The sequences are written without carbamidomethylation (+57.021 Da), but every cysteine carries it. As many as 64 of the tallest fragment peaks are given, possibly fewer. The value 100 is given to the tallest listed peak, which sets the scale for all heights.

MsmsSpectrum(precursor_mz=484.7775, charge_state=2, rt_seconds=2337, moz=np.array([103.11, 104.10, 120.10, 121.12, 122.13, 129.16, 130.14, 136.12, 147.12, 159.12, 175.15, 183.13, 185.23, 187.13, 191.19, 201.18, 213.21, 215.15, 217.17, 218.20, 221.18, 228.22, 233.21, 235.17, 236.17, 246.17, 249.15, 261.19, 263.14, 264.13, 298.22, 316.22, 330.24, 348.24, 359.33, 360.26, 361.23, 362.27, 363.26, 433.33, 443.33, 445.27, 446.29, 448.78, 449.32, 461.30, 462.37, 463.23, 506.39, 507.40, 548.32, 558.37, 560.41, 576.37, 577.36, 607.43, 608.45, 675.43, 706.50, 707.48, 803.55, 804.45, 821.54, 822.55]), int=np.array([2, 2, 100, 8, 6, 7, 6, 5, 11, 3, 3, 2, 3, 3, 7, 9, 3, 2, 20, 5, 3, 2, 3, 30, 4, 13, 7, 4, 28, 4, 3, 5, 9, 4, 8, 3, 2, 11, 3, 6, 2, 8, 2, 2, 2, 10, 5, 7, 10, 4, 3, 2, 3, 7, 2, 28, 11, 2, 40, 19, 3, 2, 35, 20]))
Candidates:
* FDVTFLVK, 0.99
Mods: none
Elemental formula: C48H73N9O12
Explained intensity: 48%
Backbone bonds with an ion: 7 of 7
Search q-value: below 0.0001
Protein match: Late embryogenesis abundant protein LEA-2 subgroup domain-containing protein (Nmar_1735, A9A2V4)
Protein positions: 58-65
Taxon: Nitrosopumilus maritimus
Precursor neutral mass: 967.540 Da
Peak identities: 129.16 y1-H2O | 147.12 y1 | 228.22 y2-H2O | 235.17 a2 | 246.17 y2 | 263.14 b2 | 359.33 y3 | 362.27 b3 | 363.26 b3 M+1 | 445.27 b4-H2O | 446.29 b4-H2O M+1 | 463.23 b4 | 506.39 y4 | 507.40 y4 M+1 | 607.43 y5 | 608.45 y5 M+1 | 706.50 y6 | 707.48 y6 M+1 | 803.55 y7-H2O | 821.54 y7

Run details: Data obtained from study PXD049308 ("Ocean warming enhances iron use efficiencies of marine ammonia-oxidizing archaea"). Source species: Nitrosopumilus maritimus SCM1. Sample details: strain: SCM1; material: whole cells; medium: trace metal clean medium with 1 mM ammonia. Digestion enzyme: trypsin. Spectra were acquired on Orbitrap Fusion. Low-resolution MS/MS; allow 0.5 m/z on fragment masses.